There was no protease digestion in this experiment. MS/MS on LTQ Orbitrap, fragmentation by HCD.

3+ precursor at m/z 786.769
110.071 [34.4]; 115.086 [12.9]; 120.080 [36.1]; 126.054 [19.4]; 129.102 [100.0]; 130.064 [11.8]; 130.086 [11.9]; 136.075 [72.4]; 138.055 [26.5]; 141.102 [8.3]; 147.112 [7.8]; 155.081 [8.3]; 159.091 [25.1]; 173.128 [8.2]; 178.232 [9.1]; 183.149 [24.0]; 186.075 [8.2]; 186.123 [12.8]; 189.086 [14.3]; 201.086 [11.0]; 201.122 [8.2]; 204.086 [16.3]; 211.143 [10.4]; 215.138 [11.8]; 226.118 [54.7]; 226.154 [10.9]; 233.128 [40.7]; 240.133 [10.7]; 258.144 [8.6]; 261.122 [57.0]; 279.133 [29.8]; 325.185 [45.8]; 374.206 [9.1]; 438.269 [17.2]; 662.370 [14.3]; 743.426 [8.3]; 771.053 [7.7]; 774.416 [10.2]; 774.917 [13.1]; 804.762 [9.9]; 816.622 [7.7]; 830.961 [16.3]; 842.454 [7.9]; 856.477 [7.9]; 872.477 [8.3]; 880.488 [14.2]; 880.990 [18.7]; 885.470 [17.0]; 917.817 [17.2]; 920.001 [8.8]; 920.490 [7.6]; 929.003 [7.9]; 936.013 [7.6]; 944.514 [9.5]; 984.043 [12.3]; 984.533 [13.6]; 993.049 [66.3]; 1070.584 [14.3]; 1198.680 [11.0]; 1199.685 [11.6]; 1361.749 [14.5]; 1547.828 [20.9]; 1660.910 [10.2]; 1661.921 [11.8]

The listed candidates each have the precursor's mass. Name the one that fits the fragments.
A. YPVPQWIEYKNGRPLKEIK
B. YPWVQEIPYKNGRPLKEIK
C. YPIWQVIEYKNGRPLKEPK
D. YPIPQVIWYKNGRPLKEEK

D, peptide YPIPQVIWYKNGRPLKEEK.

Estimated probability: 99%
Ions assigned: 147.112 is y1, 743.426 is y6, 1070.584 is y9, 1198.680 is y10, 1361.749 is y11, 1547.828 is y12, 774.416 is y12++, 1660.910 is y13, 830.961 is y13++, 880.488 is y14++, 944.514 is y15++, 993.049 is y16++, 662.370 is y16+++, 261.122 is b2, 374.206 is b3, 129.102 is y1-H2O, 130.086 is y1-NH3, 258.144 is y2-H2O, 936.013 is y15-NH3++, 984.043 is y16-H2O++, 984.533 is y16-NH3++, 233.128 is a2, 325.185 is internal PQV, 438.269 is internal IPQV, 136.075 is Y immonium, 159.091 is W immonium, 774.917 is y12++ isotope, 880.990 is y14++ isotope, 1199.685 is y10 isotope, 1661.921 is y13 isotope